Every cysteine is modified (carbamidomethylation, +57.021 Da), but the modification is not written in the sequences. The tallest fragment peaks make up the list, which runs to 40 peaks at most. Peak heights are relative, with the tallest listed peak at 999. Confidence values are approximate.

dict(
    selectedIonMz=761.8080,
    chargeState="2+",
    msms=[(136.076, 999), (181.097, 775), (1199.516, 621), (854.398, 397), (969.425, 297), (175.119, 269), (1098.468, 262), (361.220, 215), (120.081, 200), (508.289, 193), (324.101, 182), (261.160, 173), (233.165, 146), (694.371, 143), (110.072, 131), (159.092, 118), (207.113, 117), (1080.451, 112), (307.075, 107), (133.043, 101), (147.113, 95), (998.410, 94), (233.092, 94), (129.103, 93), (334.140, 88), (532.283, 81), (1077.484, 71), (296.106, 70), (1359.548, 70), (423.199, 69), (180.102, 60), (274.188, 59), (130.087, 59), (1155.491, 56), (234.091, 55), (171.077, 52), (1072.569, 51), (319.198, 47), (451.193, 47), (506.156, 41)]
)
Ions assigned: 175.119 y1+ +R, 274.188 y2+ +V, 361.220 y3+ +S, 508.289 y4+ +F, 694.371 y5+ +W, 854.398 y6+ +C, 969.425 y7+ +D, 1098.468 y8+ +E, 1199.516 y9+ +T, 1359.548 y10+ +C, 324.101 b2+ +YC, 1080.451 y8-H2O+, 296.106 a2+, 506.156 int. CTED, 120.081 F immonium, 133.043 C(cam) immonium, 136.076 Y immonium, 159.092 W immonium
Suggested sequence: YCTEDCWFSVR (99%)
Molecular formula: C66H91N17O21S2
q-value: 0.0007
Neutral mass: 1521.601 Da
Residues whose order the peaks leave open: none

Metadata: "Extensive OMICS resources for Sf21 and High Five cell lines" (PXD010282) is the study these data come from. Species in the dataset: Spodoptera frugiperda and Trichoplusia ni. Enzyme: trypsin. Fragments with a clear isotope pattern were recalculated as singly charged ions.